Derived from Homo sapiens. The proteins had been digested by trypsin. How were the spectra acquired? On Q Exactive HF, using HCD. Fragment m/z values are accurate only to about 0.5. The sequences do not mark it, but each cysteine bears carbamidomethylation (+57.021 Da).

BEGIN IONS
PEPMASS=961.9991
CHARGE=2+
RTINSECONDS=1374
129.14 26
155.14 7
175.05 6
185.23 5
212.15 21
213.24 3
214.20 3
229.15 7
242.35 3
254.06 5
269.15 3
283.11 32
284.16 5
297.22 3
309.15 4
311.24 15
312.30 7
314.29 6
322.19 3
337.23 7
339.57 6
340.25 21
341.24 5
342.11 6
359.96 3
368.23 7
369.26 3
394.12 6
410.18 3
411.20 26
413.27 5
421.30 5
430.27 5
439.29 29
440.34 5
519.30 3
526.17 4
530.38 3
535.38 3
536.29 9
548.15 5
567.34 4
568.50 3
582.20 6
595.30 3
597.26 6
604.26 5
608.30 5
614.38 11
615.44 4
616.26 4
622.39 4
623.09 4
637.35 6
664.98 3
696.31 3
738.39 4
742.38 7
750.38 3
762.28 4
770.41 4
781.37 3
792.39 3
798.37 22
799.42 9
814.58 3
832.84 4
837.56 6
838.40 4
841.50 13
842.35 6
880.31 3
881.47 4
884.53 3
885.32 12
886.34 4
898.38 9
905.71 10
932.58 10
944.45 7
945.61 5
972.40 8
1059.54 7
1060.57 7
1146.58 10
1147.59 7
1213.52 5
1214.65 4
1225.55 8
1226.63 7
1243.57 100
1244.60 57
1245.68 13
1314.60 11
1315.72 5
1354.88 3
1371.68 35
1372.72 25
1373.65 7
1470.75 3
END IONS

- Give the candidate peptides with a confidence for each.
  LKPGGVGAPSSSSPSPSPSAR (near certain, 99%)

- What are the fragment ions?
  y1 at 175.05, y4 at 430.27, y6 at 614.38, y8 at 798.37, y9 at 885.32, y10 at 972.40, y11 at 1059.54, y12 at 1146.58, y13 at 1243.57, y14 at 1314.60, y15 at 1371.68, y16 at 1470.75, y19++ at 841.50, y20++ at 905.71, b2 at 242.35, y2-NH3 at 229.15, y4-NH3 at 413.27, y6-NH3 at 597.26, y8-NH3 at 781.37, y13-H2O at 1225.55, b3-NH3 at 322.19, b6-NH3 at 535.38, a2 at 214.20, a3 at 311.24, a4 at 368.23, y6 isotope at 615.44, y8 isotope at 799.42, y9 isotope at 886.34, y12 isotope at 1147.59, y13 isotope at 1244.60, y14 isotope at 1315.72, y15 isotope at 1372.72